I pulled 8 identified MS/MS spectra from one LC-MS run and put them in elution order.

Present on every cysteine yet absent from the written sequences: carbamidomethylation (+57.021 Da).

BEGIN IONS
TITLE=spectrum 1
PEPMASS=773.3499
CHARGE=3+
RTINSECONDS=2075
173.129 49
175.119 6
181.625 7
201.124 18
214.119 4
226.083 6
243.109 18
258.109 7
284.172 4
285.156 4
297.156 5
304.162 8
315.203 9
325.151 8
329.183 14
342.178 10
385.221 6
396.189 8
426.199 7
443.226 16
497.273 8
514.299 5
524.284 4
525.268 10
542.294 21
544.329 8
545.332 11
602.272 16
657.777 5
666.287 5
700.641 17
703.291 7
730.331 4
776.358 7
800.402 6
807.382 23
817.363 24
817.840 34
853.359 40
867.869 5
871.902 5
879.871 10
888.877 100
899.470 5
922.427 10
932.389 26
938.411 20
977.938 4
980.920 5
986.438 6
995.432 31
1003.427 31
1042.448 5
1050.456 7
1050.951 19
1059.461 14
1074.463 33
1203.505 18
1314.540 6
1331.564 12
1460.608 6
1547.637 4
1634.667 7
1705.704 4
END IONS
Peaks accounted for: a2 = 173.129; b2 = 201.124; int. NV = 214.119; int. QN = 243.109; int. EQ = 258.109; y2 = 284.172; int. NVA = 285.156; b3 = 329.183; int. QNV = 342.178; y3 = 385.221; b4-NH3 = 426.199; b4 = 443.226; a5 = 514.299; b5-H2O = 524.284; b5-NH3 = 525.268; b5 = 542.294; y5 = 602.272; y12-NH3++ = 657.777; y12++ = 666.287; y6 = 730.331; y7 = 817.363; y15++ = 817.840; y16++ = 853.359; y17-H2O++ = 879.871; y17++ = 888.877; y8 = 932.389; y18++ = 938.411; y19++ = 995.432; y9 = 1003.427; y20-H2O++ = 1050.456; y20-NH3++ = 1050.951; y20++ = 1059.461; y10 = 1074.463; y11 = 1203.505; y12-NH3 = 1314.540; y12 = 1331.564; y13 = 1460.608; y14 = 1547.637; y15 = 1634.667; y16 = 1705.704
Putative IDs: {"SIQNVAASSEQEAADSQGCTHK": 0.99}
Error: +1.6 ppm

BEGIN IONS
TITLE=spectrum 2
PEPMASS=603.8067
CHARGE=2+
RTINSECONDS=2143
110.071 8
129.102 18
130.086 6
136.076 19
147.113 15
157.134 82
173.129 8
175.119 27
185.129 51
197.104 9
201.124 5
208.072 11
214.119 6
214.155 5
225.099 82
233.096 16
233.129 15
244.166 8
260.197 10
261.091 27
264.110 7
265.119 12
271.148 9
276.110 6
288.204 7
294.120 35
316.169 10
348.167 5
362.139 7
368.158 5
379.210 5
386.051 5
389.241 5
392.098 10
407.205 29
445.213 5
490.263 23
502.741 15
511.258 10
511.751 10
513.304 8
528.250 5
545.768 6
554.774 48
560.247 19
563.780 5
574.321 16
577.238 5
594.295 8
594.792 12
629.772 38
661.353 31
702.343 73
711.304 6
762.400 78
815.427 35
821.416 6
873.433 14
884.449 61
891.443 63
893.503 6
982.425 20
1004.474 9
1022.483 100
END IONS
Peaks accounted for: y1-H2O = 129.102; y1-NH3 = 130.086; y1 = 147.113; a2 = 157.134; b2 = 185.129; int. ME-CO = 233.096; y2 = 260.197; int. ME = 261.091; b3 = 316.169; int. MET = 362.139; y3 = 389.241; b4 = 445.213; y9-H2O++ = 502.741; y9++ = 511.751; b5-H2O = 528.250; y5 = 574.321; y6 = 661.353; y7 = 762.400; y8-H2O = 873.433; y8 = 891.443; y9-H2O = 1004.474; y9 = 1022.483
Putative IDs: {"AIMETSGQELK": 0.99}
Error: +2.2 ppm

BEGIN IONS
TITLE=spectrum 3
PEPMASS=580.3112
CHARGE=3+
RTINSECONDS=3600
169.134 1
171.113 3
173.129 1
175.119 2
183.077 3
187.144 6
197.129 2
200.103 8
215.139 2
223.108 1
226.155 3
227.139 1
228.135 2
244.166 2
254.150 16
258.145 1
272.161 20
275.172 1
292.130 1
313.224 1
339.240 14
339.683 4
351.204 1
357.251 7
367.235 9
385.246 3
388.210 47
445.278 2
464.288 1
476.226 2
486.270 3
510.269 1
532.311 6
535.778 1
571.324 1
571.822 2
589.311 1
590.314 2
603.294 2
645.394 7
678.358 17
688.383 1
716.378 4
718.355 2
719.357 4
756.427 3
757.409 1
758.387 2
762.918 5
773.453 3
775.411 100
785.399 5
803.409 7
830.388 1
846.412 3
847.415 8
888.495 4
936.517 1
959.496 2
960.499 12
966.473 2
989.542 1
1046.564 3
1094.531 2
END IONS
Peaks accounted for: y2-NH3 = 258.145; y2 = 275.172; y4 = 445.278; y5 = 532.311; b5 = 603.294; y6 = 645.394; a6 = 688.383; b6 = 716.378; y7-NH3 = 756.427; y7 = 773.453; a7 = 775.411; b7-H2O = 785.399; b7 = 803.409; y8 = 936.517; b8 = 966.473; b9 = 1094.531
Putative IDs: {"MRVESLSYQLSGLQK": 0.90}
Error: +2.0 ppm
Another precursor seems to contribute: AQIQELWDR [z=2] - y1 = 175.119; b2 = 200.103; y3 = 476.226; y4 = 589.311; y5 = 718.355; y6 = 846.412; y7 = 959.496

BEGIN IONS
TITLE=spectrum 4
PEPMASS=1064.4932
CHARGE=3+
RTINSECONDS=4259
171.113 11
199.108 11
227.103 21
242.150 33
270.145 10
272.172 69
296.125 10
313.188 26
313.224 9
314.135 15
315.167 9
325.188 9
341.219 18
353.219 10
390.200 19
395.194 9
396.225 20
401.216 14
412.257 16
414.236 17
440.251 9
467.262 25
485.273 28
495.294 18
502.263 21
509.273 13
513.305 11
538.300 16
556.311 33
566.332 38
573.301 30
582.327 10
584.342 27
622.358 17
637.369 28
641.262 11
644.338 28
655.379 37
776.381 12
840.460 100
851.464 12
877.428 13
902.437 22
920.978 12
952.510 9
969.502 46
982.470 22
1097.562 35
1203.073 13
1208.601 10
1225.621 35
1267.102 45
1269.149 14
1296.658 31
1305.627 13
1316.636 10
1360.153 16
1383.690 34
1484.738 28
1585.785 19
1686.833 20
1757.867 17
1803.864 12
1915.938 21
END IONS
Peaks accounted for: y3-H2O = 315.167; y4 = 390.200; b6-H2O = 641.262; y8 = 776.381; y9 = 877.428; y18++ = 902.437; y30+++ = 982.470; y24++ = 1203.073; y26++ = 1267.102; y13 = 1305.627; y27++ = 1316.636; y28++ = 1360.153; y18 = 1803.864
Putative IDs: {"MDPESVGASQALSDPSKADGEELTGTLDGEGK": 0.90}
Error: +3.7 ppm
Another precursor seems to contribute: AVAVATAAPATPAAISAATTTSAQQEPVAATEPR [z=3] - b2 = 171.113; b3 = 242.150; y2 = 272.172; b4 = 341.219; y3 = 401.216; b5 = 412.257; y4 = 502.263; b6 = 513.305; y5 = 573.301; b7 = 584.342; y6 = 644.338; b8 = 655.379; y8 = 840.460; y9 = 969.502; y10 = 1097.562; y11 = 1225.621; y12 = 1296.658; y13 = 1383.690; y14 = 1484.738; y15 = 1585.785; y16 = 1686.833; y17 = 1757.867; y19 = 1915.938

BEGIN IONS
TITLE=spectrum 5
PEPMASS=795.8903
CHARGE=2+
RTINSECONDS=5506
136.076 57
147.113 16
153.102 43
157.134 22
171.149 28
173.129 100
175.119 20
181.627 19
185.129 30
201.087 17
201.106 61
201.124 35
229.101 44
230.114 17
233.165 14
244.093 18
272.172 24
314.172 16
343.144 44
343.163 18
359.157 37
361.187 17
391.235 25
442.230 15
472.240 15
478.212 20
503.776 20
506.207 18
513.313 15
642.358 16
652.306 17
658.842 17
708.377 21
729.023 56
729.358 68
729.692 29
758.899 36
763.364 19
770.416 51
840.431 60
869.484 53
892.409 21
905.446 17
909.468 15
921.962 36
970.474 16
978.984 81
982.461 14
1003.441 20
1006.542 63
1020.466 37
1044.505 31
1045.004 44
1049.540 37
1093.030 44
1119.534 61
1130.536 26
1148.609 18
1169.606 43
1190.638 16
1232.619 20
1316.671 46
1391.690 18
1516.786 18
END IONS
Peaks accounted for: y1 = 147.113; b3 = 230.114; b4 = 359.157; b5 = 472.240; y6 = 763.364; y7 = 892.409; y8-NH3 = 1003.441; y8 = 1020.466; y9 = 1119.534; y10 = 1232.619
Putative IDs: {"SAAEIVQEIENMEK": 0.90}
Error: +3.4 ppm

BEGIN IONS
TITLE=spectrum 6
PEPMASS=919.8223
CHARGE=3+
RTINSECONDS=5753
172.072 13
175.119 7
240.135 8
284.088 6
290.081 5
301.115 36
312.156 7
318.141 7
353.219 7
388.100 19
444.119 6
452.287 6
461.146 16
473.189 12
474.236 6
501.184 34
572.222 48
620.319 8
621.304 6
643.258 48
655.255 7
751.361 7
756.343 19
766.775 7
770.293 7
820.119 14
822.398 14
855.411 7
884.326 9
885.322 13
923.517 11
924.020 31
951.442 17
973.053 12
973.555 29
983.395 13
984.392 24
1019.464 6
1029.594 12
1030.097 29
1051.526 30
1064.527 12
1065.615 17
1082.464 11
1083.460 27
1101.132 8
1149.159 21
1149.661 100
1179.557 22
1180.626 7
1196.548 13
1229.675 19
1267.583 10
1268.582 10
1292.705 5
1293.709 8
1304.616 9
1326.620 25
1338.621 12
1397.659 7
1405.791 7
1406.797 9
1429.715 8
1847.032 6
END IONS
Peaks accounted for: b2 = 172.072; int. PAA = 240.135; b3-NH3 = 284.088; b3 = 301.115; int. PAAL = 353.219; b4-NH3 = 444.119; int. PAALV = 452.287; b4 = 461.146; y17++ = 923.517; b10-H2O = 951.442; y18++ = 973.053; y19++ = 1029.594; y19++ 13C = 1030.097; y9 = 1051.526; y22++ = 1149.159; y11 = 1292.705; y11 13C = 1293.709; y12 = 1405.791; y12 13C = 1406.797
Putative IDs: {"NGECPAALVGGINVLLKPNTSVQFMK": 0.90}
Error: +3.5 ppm

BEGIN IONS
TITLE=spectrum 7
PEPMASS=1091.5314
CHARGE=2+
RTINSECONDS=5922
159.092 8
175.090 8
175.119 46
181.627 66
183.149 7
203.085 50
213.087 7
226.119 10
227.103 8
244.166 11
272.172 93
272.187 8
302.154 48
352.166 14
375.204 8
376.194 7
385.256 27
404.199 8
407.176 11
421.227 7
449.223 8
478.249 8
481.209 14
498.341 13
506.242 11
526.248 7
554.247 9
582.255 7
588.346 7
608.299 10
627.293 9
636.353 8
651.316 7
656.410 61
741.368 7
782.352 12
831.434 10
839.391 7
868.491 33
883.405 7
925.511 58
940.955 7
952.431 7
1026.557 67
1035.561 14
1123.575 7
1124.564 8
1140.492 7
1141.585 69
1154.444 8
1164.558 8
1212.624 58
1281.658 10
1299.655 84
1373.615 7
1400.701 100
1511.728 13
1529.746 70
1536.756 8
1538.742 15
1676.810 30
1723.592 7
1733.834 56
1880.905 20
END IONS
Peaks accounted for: a2 = 175.090; y1 = 175.119; b2 = 203.085; int. PD = 213.087; y2 = 272.172; b3 = 302.154; int. FGF = 352.166; int. AVFG = 375.204; y3 = 385.256; a4 = 421.227; b4 = 449.223; a5 = 478.249; int. FGFE = 481.209; y4 = 498.341; b5 = 506.242; y6 = 656.410; b7 = 782.352; y8 = 868.491; b8 = 883.405; y9 = 925.511; y18++ = 940.955; b9-H2O = 952.431; y10 = 1026.557; y11-H2O = 1123.575; y11-NH3 = 1124.564; y11 = 1141.585; y12 = 1212.624; y13 = 1299.655; y14 = 1400.701; y15-H2O = 1511.728; y15 = 1529.746; y16 = 1676.810; y17 = 1733.834; y18 = 1880.905
Putative IDs: {"MAVFGFETSADTGPDGTLLPR": 0.99}
Error: +3.2 ppm

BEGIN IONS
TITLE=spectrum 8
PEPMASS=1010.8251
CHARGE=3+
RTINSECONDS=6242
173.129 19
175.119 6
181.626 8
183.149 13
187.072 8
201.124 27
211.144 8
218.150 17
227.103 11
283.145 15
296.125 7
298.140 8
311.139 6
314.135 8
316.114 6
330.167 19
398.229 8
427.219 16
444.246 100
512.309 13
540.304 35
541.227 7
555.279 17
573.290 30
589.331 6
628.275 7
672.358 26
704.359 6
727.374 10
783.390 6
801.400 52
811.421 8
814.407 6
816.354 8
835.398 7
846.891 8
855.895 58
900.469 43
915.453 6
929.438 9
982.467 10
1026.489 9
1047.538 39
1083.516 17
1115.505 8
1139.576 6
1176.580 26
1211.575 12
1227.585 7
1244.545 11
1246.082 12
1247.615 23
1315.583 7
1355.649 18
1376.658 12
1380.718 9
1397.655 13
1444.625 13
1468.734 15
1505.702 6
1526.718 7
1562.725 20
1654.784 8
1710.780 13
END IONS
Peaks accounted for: a2 = 173.129; int. PL-CO = 183.149; int. GE = 187.072; b2 = 201.124; int. PL = 211.144; y2 = 218.150; int. EP = 227.103; int. PEA = 298.140; int. GEE = 316.114; b3 = 330.167; b4 = 427.219; y4 = 444.246; a5 = 512.309; b5 = 540.304; int. PSSGPD = 541.227; y5-H2O = 555.279; y5 = 573.290; y6 = 672.358; y7-H2O = 783.390; y7 = 801.400; b8 = 811.421; y8 = 900.469; y9 = 1047.538; y10 = 1176.580; b12 = 1227.585; y24++ = 1246.082; y11 = 1247.615; b14 = 1355.649; y12 = 1376.658; b15 = 1468.734; y13 = 1505.702; y14 = 1562.725; b17 = 1654.784
Putative IDs: {"SLEPLPSSGPDFGALGEEAEFVEVEPEAK": 0.99}
Error: +4.7 ppm
Another precursor seems to contribute: FYPSEWQTFMDSLQNK [z=2] - b2 = 311.139; y5 = 589.331; y6 = 704.359; y7 = 835.398; y8 = 982.467; y9 = 1083.516; y10 = 1211.575; y11 = 1397.655; y14 = 1710.780

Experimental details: The sample was obtained from Cricetulus griseus. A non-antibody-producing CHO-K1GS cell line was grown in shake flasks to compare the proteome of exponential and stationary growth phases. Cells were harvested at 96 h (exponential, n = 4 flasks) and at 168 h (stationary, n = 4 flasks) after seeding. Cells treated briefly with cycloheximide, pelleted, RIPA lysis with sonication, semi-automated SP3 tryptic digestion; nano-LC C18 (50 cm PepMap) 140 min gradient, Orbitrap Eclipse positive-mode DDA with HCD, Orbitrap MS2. Experimental condition: strain: CHO-K1GS (non-antibody producing); material: cell pellet; medium: CD FortiCHO with 4 mM L-glutamine; treatment: cycloheximide before harvest; dose: 100 µg/ml for 5 min; time: 96 h (exponential phase). The protein sample was treated with trypsin for digestion. These are HCD spectra acquired on Orbitrap Eclipse.